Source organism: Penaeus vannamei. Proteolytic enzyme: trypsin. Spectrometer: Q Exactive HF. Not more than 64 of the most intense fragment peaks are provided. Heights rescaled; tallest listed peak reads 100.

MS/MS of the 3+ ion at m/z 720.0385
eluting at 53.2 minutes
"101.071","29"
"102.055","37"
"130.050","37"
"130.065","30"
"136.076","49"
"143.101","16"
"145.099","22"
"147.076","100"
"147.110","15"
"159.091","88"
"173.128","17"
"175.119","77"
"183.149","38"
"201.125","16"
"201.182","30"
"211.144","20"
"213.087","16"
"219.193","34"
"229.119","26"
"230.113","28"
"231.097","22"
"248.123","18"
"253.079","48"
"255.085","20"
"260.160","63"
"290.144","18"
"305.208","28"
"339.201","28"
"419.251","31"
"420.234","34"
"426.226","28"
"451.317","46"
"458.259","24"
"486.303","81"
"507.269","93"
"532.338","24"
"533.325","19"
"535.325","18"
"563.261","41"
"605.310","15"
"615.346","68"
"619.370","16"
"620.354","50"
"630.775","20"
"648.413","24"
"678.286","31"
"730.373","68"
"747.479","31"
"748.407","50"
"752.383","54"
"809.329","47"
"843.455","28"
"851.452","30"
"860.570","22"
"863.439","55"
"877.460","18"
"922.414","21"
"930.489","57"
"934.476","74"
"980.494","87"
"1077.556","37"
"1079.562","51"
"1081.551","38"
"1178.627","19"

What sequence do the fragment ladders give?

The precursor ion (m/z 720.0385, charge 3+) has a neutral mass of 2157.094 Da.

y series (read from the C-terminus; start 19.018, water plus a proton):
y1 175.119: +156.101 = R
y ion 486.303: +311.184 = a stretch of undetermined residues
y ion 615.346: +129.043 = E
y ion 730.373: +115.027 = D
y ion 843.455: +113.082 = L/I
y ion 930.489: +87.034 = S
y ion 1077.556: +147.067 = F
Remaining mass between the last y ion and MH+: 1080.54 = a stretch of undetermined residues

b series, N-terminal end first, starting from the mass of a proton (1.007):
b2 507.269: +506.262 = tentatively D + S, after taking off the terminal +304.21, order unknown
b3 620.354: +113.085 = L/I
b4 748.407: +128.053 = Q
b5 877.460: +129.053 = E
b6 934.476: +57.016 = G
b7 1081.551: +147.075 = F

So far the sequence reads (506.262 Da)LQEGFFSLDE(311.184 Da)R, with masses in place of the unread parts. Each L may be isoleucine.

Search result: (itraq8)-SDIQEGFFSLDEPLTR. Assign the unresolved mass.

506.262 Da is (itraq8)-SD, whose residues add up to 506.264.
311.184 Da is PLT, whose residues add up to 311.185.
Total: 2157.090 Da calculated, 2157.094 Da from the precursor.

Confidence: 0.99
Matched peaks:
| m/z | ion |
|---|---|
| 101.071 | imm. Q |
| 102.055 | imm. E |
| 175.119 | y1 |
| 486.303 | y4 |
| 507.269 | b2 |
| 615.346 | y5 |
| 620.354 | b3 |
| 730.373 | y6 |
| 748.407 | b4 |
| 843.455 | y7 |
| 877.460 | b5 |
| 930.489 | y8 |
| 934.476 | b6 |
| 1077.556 | y9 |
| 1081.551 | b7 |